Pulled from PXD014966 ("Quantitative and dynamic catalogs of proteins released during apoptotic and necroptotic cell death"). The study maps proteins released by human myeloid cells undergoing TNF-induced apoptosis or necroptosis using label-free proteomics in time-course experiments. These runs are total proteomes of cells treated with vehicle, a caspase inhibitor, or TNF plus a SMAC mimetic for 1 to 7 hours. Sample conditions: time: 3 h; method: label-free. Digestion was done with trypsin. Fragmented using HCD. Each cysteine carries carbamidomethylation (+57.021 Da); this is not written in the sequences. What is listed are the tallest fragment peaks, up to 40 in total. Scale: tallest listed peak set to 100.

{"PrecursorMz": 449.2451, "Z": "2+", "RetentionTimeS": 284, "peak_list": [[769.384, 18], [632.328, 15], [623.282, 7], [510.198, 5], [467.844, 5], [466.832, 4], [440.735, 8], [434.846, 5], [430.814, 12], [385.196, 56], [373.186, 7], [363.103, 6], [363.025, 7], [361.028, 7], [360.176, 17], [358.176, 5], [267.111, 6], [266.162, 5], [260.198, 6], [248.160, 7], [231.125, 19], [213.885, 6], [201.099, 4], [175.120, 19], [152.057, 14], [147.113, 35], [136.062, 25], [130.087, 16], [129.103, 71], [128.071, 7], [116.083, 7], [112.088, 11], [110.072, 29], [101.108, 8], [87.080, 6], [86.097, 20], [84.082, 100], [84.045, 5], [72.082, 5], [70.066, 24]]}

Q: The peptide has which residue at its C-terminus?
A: Lysine, symbol K.

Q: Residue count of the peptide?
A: Residues: 7.

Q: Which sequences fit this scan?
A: {"KHEENLK": "85%", "KHEDLQK": "10%"}
More than one sequence is compatible with the scan.

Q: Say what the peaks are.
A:
84.045 Imm-E-H2O
84.082 Imm-K-NH3
86.097 Imm-L/I
101.108 a1
110.072 Imm-H
129.103 y1-H2O
130.087 y1-NH3
147.113 y1
260.198 y2
266.162 b2
385.196 y6 2+
440.735 precursor-NH3 2+
510.198 internal HEEN
632.328 y5
769.384 y6

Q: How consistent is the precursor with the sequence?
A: Error +4.5 ppm vs. calculated m/z 449.2431.

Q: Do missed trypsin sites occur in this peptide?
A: Missed sites: 1, after K1.

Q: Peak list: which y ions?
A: y1, y2, y5 and y6.